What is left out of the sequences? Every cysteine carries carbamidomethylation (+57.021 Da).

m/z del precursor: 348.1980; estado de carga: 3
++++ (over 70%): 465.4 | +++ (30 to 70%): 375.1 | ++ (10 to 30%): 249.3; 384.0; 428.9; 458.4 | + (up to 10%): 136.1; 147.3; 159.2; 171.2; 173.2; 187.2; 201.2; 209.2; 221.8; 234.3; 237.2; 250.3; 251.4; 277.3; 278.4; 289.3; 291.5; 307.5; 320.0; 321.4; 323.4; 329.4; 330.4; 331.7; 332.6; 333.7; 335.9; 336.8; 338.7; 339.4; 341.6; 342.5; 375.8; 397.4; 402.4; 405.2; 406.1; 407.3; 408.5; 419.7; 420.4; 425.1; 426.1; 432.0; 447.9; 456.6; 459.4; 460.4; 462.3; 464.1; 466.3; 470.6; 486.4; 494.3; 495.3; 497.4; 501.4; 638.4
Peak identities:
immonium Y: 136.1
a2: 249.3
b2: 277.3
y6 2+: 384.0
y3: 402.4
y7 2+: 465.4
y4: 501.4
Suggested sequence: IYQHVINR
Conf.: almost certain, 99%
Modifications: none
Molecular formula: C47H75N15O12
Monoisotopic mass: 1041.5720 Da
Explained intensity: 41%
Bond coverage: 4 of 7
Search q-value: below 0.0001
Observed mass: 1041.572 Da
Residues the ladder does not order: Q3-H4, I6-R8

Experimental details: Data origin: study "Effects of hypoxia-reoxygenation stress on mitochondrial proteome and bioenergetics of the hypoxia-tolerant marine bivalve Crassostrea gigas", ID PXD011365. Material from Magallana gigas was analysed. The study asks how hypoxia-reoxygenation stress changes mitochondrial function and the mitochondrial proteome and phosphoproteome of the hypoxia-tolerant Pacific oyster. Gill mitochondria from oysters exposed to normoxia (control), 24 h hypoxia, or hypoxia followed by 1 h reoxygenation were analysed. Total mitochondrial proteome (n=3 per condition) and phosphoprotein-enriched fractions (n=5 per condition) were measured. The sample: material: gill mitochondria; extract: phosphoprotein-enriched mitochondrial proteins. The protease here was trypsin. Fragment tolerance: 0.5 m/z.